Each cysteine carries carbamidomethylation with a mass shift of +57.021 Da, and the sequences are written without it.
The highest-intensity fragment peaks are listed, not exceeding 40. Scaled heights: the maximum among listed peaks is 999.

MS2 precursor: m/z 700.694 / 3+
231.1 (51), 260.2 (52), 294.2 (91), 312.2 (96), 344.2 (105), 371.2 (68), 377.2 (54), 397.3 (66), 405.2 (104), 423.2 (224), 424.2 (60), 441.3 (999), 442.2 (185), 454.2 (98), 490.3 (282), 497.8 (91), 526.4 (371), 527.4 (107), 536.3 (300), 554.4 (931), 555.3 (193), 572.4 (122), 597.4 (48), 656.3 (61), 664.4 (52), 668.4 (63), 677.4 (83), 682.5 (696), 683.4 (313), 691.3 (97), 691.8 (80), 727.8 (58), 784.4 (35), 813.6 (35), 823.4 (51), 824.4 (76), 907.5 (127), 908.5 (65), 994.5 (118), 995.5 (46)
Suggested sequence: FSSVIITSGTISPLDM[Oxidation]YPR, 85%; something else, 15%
Modified residues: oxidation on M16
Elemental formula: C94H150N22O30S
Calculated monoisotopic mass: 2099.0609 Da
Bond coverage: 3 of 18
Neutral mass: 2099.060 Da
Peak labels:
231.1 51 ?
260.2 52 ?
294.2 91 a3
312.2 96 ?
344.2 105 ?
371.2 68 ?
377.2 54 ?
397.3 66 ?
405.2 104 ?
423.2 224 ?
424.2 60 ?
441.3 999 ?
442.2 185 ?
454.2 98 y7^2
490.3 282 ?
497.8 91 y8^2 or b10^2
526.4 371 ?
527.4 107 ?
536.3 300 ?
554.4 931 y9^2
555.3 193 ?
572.4 122 ?
597.4 48 b12^2
656.3 61 ?
664.4 52 ?
668.4 63 ?
677.4 83 ?
682.5 696 ?
683.4 313 ?
691.3 97 ?
691.8 80 ?
727.8 58 ?
784.4 35 ?
813.6 35 ?
823.4 51 ?
824.4 76 b16-H2O^2
907.5 127 y7
908.5 65 y7 M+1
994.5 118 y8
995.5 46 y8 M+1

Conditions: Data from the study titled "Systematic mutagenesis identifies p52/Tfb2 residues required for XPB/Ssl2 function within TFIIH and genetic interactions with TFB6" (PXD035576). Sample origin: Saccharomyces cerevisiae. Experimental condition: material: Rad3-protein A immunoprecipitate (TFIIH) from whole-cell extract; medium: CSM minus leucine; extract: IgG pull-down, TEV elution, trypsin digest. The digestion used trypsin. Measured on Orbitrap Eclipse. Fragment tolerance: 0.5 m/z.